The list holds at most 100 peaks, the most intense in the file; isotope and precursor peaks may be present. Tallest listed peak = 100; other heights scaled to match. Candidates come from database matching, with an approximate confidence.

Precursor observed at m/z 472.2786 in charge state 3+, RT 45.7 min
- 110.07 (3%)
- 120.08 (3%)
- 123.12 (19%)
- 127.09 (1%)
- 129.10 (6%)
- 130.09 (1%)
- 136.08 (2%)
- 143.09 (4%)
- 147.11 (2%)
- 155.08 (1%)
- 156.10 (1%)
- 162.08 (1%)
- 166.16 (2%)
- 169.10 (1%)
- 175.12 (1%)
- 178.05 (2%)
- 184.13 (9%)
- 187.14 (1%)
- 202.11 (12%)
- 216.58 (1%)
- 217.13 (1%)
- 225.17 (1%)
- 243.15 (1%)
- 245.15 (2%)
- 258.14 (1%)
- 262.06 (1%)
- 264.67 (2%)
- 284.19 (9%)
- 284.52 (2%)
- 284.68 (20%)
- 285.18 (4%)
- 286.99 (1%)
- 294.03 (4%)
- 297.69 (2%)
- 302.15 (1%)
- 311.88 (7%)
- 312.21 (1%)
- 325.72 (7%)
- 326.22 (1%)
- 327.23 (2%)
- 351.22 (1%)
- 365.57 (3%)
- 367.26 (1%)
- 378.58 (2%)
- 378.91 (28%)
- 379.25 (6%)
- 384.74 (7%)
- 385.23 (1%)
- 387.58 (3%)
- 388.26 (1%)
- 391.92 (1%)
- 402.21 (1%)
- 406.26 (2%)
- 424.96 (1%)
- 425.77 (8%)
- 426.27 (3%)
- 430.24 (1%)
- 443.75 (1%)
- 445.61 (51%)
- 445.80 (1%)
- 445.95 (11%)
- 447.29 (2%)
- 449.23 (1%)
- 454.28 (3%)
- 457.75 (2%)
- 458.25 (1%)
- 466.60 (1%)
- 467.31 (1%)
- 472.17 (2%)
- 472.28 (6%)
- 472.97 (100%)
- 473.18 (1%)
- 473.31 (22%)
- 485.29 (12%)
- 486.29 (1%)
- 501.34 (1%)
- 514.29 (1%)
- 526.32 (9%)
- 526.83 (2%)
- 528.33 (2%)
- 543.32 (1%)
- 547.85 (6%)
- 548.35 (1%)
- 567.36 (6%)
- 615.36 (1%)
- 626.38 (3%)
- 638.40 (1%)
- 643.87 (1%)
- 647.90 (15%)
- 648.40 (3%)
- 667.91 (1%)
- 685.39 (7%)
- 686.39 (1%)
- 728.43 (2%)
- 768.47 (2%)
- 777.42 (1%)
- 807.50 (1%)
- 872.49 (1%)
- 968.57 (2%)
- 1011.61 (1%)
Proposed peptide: KGPFIAYHLLQK
Confidence in the match: 90%
PTMs: none
Formula: C69H107N17O15
Calculated mass: 1413.8133 Da
Backbone bonds with an ion: 8 of 11
Protein's organism: Ectocarpus siliculosus
Neutral mass: 1413.814 Da
Residues the ladder does not order: P3-F4, A6-Y7, L10-Q11
Assigned peaks: 129.10 [y1-H2O+], 110.07 [H immonium], 120.08 [F immonium], 136.08 [Y immonium], 968.57 [y8-NH3+], 457.75 [b8++], 147.11 [y1+], 130.09 [y1-NH3+], 458.25 [b8++ isotope], 872.49 [y7+], 388.26 [y3+], 258.14 [y2-NH3+], 777.42 [b7+], 638.40 [y5+], 501.34 [y4+], 430.24 [b4+], 643.87 [y11++], 449.23 [b8-NH3++], 169.10 [b2-NH3+], 514.29 [b9++], 466.60 [prec-NH3+++], 543.32 [b5+], 615.36 [y10++]

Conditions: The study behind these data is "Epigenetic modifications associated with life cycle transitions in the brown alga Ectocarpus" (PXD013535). Taxonomy: Ectocarpus siliculosus. Conditions of this sample: strain: Ec32; material: histones from isolated nuclei; extract: acid-extracted histones, SDS-PAGE gel band, protease digest. The proteins were cleaved with trypsin. These are HCD spectra acquired on Q Exactive HF-X.